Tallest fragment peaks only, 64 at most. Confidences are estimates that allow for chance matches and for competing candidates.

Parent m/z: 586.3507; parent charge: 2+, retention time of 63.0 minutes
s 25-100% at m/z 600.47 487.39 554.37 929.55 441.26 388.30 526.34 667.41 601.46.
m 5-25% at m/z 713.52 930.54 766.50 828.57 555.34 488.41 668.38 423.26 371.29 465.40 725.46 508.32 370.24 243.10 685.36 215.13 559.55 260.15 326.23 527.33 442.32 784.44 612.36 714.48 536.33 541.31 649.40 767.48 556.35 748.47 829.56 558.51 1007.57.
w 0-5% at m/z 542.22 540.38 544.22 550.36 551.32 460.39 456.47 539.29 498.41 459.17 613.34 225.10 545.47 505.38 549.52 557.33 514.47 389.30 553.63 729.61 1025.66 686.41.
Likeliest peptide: ELTDILVQLK [99%]
Modifications: none
Chemical formula: C53H94N12O17
Mass error: +0.7 ppm
Share of listed intensity explained: 76%
Bond coverage: 7 of 9
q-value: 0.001
Source protein: Flagellar attachment zone protein 1 (TCDM_07343, V5BAB9)
Protein's organism: Trypanosoma cruzi
Precursor neutral mass: 1170.687 Da
Identified fragments: 600.47 is y5; 487.39 is y4; 554.37 is b5-18; 929.55 is y8; 441.26 is b4-18; 388.30 is y3; 667.41 is b6-18; 601.46 is y5+i; 713.52 is y6; 930.54 is y8+i; 766.50 is b7-18; 828.57 is y7; 555.34 is b5-18+i; 488.41 is y4+i; 668.38 is b6-18+i; 371.29 is y3-17; 465.40 is y8(2+); 370.24 is y3-18; 243.10 is b2; 685.36 is b6; 215.13 is a2; 260.15 is y2; 326.23 is b3-18; 442.32 is b4-18+i; 784.44 is b7; 714.48 is y6+i; 767.48 is b7-18+i; 829.56 is y7+i; 1007.57 is b9-18; 459.17 is b4; 225.10 is b2-18; 389.30 is y3+i; 686.41 is b6+i

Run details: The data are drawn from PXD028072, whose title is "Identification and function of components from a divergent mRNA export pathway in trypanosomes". Sample source (organism): Trypanosoma cruzi Dm28c. Sample conditions: strain: Dm28c; genotype: wild type. The sample was digested using trypsin. Instrument used: LTQ Orbitrap XL ETD. MS2 resolution: low (0.5 m/z tolerance).